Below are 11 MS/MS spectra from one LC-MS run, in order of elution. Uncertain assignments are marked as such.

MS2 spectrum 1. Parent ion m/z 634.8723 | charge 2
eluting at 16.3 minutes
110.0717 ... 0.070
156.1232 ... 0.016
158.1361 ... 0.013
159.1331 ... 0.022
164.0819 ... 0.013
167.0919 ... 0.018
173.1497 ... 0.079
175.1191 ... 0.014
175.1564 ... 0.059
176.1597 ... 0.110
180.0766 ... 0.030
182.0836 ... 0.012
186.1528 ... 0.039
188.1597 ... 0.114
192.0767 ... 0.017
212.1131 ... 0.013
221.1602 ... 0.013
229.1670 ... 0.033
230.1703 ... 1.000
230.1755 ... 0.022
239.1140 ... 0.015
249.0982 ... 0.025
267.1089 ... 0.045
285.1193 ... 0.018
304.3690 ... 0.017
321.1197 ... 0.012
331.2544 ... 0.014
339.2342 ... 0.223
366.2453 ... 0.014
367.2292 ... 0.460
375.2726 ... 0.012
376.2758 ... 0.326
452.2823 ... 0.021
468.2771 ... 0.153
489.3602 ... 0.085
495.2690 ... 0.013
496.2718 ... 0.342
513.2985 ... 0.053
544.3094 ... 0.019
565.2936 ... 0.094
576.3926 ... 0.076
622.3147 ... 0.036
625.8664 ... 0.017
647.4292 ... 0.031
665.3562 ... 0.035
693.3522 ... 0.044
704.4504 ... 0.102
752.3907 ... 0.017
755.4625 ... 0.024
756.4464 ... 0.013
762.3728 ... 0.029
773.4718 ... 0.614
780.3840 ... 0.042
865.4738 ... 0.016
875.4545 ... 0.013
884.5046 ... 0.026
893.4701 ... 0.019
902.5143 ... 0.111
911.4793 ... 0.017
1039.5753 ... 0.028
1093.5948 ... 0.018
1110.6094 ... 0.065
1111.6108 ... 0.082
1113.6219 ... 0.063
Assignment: none found
Measured neutral mass: 1267.730 Da

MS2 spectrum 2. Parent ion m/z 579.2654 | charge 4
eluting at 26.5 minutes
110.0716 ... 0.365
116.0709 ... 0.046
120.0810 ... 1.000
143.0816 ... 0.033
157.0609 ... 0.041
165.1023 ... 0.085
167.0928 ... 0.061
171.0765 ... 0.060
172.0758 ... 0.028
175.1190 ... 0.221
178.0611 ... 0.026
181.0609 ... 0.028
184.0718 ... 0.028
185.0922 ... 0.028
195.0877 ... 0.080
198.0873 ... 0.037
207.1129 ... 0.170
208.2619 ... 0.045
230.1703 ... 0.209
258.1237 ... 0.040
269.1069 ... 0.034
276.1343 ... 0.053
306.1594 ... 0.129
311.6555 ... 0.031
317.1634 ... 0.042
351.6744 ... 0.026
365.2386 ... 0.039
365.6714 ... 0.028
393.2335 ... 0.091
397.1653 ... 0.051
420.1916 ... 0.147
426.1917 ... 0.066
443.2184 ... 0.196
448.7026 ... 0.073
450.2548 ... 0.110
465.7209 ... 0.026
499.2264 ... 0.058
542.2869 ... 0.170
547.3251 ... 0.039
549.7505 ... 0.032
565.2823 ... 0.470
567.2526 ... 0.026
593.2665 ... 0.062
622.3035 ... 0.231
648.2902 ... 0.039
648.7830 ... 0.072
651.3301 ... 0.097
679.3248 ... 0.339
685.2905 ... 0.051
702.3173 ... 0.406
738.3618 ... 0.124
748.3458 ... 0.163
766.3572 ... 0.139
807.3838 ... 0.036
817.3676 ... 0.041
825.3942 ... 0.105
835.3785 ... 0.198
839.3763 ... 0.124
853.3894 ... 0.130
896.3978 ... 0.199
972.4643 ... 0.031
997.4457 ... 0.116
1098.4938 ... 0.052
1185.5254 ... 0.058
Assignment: unidentified
Measured neutral mass: 2313.032 Da

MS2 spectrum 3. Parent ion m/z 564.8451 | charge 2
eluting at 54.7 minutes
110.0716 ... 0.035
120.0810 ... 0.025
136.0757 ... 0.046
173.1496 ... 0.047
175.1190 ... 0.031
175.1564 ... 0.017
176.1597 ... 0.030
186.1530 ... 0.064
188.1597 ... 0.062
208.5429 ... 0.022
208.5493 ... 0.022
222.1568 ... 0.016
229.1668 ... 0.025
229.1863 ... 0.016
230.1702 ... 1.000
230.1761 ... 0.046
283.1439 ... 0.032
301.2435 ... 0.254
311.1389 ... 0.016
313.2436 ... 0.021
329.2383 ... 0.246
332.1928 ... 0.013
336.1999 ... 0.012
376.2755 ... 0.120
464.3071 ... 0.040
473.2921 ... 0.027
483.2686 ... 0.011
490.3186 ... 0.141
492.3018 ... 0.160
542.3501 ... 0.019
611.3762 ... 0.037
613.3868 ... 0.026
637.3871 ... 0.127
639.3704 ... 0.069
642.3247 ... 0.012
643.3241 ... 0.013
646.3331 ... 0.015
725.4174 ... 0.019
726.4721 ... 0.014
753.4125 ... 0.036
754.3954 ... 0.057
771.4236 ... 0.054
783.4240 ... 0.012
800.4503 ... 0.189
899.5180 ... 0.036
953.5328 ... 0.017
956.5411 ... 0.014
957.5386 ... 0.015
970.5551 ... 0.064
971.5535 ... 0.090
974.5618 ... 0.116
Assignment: unknown
Measured neutral mass: 1127.676 Da

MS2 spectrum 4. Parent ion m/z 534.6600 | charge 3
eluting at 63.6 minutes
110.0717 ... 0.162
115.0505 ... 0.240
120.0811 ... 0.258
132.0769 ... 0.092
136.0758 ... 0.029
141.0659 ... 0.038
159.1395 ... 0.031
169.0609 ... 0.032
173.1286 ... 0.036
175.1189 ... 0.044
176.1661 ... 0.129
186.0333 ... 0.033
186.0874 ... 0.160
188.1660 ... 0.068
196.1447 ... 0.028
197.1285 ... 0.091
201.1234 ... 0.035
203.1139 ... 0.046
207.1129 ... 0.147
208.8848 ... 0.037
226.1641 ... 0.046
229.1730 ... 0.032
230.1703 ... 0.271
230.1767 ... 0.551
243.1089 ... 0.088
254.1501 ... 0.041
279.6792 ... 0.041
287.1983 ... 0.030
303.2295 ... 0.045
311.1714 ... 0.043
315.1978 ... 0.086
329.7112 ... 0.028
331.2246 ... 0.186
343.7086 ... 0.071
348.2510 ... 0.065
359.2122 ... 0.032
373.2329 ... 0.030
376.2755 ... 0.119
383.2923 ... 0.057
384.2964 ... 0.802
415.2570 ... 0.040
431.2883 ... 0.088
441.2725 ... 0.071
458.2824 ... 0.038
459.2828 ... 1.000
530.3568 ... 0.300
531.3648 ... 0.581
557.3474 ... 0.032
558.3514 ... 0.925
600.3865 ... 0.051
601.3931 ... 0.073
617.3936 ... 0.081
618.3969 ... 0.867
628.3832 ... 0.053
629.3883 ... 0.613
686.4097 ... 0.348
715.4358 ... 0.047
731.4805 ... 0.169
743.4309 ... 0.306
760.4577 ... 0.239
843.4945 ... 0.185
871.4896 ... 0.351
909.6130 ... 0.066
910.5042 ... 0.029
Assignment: unidentified
Measured neutral mass: 1600.958 Da

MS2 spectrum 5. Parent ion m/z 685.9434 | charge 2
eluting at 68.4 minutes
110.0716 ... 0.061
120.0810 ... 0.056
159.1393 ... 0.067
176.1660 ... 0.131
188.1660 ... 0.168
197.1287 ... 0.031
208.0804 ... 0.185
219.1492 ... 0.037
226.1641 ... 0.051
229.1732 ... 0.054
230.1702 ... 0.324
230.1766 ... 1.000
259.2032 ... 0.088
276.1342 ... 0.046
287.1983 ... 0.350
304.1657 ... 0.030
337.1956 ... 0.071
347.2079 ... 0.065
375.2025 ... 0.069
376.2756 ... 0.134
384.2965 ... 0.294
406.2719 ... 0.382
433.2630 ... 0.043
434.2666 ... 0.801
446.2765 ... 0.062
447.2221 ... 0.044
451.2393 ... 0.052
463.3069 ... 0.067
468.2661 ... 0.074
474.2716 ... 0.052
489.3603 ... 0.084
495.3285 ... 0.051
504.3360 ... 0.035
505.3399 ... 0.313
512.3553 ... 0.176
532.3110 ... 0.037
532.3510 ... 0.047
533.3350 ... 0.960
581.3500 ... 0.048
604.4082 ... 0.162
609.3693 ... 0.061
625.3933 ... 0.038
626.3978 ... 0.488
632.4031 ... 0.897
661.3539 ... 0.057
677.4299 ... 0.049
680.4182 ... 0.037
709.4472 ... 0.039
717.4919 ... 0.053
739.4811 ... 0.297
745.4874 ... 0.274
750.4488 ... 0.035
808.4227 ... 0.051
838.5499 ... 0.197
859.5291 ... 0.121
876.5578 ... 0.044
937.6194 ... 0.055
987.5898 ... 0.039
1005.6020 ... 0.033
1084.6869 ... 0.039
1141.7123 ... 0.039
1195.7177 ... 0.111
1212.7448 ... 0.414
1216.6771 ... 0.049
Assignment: not identified
Measured neutral mass: 1369.872 Da

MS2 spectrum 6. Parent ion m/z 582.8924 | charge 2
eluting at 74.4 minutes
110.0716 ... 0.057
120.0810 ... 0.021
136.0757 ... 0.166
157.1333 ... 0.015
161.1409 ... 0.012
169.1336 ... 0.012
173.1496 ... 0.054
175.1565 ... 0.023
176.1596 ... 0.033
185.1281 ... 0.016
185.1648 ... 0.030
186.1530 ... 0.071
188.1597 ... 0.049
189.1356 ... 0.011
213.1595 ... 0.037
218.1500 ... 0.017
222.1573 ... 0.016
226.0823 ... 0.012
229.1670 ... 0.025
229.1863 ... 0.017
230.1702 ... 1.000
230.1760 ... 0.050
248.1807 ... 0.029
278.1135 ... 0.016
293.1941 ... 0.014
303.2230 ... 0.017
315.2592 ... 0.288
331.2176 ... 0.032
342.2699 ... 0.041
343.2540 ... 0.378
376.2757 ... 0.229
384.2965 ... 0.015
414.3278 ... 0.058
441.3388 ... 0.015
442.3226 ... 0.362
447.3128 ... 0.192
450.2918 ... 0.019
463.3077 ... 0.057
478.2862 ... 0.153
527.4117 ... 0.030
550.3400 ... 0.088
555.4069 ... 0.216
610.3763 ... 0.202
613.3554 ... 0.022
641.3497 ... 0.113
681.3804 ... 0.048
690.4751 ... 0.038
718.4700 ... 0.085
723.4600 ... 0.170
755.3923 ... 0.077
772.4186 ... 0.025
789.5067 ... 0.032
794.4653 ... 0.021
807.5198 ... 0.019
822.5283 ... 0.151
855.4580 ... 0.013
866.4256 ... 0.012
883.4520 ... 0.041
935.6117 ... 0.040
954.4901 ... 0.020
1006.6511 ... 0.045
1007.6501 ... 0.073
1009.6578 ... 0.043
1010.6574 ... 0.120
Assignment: none found
Measured neutral mass: 1163.770 Da
Several fragments fit a peptide of similar m/z: [TMT6plex]-TFYNQAIMSSK[TMT6plex] (3+), giving y1 (376.2757); y2 (463.3077); b2 (478.2862); y3 (550.3400); b3 (641.3497); y4 (681.3804); b4 (755.3923); y5 (794.4653); b5 (883.4520); b6 (954.4901)

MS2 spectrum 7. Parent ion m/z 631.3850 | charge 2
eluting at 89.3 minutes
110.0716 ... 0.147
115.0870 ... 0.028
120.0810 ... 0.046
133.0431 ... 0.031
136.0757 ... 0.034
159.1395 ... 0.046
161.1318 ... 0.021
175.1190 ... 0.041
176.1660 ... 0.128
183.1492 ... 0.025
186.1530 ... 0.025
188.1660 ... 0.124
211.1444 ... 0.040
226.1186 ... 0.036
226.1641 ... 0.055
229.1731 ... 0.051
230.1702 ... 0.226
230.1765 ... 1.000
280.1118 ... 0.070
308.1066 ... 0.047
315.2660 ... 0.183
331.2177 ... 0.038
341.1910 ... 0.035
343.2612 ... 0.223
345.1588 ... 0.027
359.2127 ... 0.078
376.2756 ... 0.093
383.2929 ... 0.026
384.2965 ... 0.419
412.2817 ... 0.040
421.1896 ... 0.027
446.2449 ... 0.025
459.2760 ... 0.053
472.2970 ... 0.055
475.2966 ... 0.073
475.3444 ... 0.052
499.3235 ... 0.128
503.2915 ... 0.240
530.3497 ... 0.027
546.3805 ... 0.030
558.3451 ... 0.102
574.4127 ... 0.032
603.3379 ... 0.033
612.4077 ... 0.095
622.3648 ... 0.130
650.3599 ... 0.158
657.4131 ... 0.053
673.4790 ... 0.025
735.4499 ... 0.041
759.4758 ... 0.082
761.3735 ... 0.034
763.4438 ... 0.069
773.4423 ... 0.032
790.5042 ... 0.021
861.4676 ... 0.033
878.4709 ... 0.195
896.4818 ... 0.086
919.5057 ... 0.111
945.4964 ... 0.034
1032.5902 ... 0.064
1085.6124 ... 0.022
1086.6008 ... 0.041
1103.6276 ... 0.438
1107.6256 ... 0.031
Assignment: none found
Measured neutral mass: 1260.755 Da

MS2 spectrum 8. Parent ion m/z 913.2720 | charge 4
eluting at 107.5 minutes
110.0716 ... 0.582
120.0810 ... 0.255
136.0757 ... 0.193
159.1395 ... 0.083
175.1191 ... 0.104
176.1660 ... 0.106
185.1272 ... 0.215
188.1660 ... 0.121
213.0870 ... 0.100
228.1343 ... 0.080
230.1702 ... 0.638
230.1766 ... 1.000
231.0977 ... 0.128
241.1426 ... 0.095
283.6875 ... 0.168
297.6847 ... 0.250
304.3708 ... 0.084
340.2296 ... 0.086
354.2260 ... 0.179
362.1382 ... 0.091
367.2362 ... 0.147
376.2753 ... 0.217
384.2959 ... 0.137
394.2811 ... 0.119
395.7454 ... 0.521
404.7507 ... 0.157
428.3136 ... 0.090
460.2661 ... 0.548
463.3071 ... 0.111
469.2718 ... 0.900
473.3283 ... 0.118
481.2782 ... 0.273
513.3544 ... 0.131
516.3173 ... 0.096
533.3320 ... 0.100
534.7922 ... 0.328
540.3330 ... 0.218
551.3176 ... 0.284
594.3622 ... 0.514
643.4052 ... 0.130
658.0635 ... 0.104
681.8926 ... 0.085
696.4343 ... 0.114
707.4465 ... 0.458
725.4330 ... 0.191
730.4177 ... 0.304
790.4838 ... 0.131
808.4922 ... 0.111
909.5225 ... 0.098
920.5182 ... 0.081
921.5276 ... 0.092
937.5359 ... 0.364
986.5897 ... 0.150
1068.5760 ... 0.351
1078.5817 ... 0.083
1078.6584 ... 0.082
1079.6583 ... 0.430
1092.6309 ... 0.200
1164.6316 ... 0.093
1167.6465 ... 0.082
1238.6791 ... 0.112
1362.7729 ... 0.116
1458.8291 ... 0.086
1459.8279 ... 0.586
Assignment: none found
Measured neutral mass: 3649.059 Da

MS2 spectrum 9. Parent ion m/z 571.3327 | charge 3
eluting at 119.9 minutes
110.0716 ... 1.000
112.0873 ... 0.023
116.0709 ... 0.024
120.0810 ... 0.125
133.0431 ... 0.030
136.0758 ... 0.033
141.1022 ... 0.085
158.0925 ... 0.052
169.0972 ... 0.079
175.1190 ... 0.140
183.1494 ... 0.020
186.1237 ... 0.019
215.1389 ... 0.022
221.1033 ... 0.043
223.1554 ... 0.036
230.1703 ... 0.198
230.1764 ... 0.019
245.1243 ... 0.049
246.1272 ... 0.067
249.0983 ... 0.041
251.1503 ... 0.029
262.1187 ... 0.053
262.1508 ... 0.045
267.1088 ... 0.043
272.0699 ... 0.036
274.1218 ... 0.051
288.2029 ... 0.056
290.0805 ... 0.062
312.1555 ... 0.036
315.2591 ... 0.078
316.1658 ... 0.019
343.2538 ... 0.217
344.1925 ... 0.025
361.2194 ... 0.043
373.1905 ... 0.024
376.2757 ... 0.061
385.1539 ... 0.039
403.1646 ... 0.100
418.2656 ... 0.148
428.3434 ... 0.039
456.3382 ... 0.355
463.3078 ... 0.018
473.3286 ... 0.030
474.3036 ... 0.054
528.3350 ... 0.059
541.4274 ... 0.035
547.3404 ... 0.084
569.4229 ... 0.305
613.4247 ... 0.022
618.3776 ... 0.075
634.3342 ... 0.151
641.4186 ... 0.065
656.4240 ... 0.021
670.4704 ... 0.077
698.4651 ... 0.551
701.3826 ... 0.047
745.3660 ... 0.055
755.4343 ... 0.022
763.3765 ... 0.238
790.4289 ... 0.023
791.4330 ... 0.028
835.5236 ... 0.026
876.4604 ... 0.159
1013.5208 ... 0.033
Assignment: no confident match
Measured neutral mass: 1710.976 Da

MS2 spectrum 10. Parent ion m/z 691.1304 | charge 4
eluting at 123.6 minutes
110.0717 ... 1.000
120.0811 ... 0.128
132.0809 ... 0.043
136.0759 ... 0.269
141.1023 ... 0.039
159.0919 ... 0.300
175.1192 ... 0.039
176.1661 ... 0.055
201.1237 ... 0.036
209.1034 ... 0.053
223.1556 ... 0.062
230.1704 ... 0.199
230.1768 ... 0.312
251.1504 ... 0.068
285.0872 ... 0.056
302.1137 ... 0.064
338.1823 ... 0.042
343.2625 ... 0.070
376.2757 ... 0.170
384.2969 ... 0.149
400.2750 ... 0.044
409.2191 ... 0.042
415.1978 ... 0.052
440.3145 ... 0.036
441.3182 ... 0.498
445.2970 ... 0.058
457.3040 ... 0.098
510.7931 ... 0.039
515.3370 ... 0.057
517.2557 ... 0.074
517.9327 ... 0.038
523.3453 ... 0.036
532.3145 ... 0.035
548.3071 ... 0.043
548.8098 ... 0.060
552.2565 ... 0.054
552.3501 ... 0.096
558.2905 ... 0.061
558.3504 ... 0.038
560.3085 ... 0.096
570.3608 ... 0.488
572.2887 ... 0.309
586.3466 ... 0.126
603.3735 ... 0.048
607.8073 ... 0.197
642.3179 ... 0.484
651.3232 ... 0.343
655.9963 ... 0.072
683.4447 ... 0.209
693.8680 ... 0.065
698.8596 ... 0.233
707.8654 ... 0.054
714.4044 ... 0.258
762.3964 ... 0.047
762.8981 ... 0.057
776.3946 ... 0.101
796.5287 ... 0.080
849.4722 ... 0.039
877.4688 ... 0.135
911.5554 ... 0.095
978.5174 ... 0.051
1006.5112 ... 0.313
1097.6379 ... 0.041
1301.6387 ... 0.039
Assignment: unidentified
Measured neutral mass: 2760.492 Da

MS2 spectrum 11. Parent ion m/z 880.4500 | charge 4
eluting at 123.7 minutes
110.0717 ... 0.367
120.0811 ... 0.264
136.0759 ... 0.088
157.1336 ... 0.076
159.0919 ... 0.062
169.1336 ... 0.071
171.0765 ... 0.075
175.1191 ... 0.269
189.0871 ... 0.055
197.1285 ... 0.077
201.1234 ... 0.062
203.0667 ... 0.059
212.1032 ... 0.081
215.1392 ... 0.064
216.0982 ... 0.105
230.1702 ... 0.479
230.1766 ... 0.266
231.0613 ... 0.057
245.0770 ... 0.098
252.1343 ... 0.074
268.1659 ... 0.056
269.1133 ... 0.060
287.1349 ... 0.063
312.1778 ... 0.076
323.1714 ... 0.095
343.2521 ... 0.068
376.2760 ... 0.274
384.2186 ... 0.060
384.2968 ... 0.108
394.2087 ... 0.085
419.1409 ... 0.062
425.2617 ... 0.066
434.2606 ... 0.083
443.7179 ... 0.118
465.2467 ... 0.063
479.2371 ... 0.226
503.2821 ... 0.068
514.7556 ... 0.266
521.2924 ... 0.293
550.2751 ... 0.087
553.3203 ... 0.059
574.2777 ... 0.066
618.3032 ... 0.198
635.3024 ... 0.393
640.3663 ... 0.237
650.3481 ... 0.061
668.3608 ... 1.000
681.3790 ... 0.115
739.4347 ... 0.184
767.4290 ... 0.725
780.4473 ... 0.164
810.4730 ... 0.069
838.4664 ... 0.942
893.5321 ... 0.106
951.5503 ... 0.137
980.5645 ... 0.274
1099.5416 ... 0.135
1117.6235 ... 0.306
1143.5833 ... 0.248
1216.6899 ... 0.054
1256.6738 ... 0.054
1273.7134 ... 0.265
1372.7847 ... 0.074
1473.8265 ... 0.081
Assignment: no confident match
Measured neutral mass: 3517.771 Da

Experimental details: Sample from Homo sapiens. Experimental condition: run type: fraction series; material: cells; fraction: 7. Cleavage enzyme: trypsin. Spectra were acquired by HCD fragmentation; the instrument was Q Exactive HF.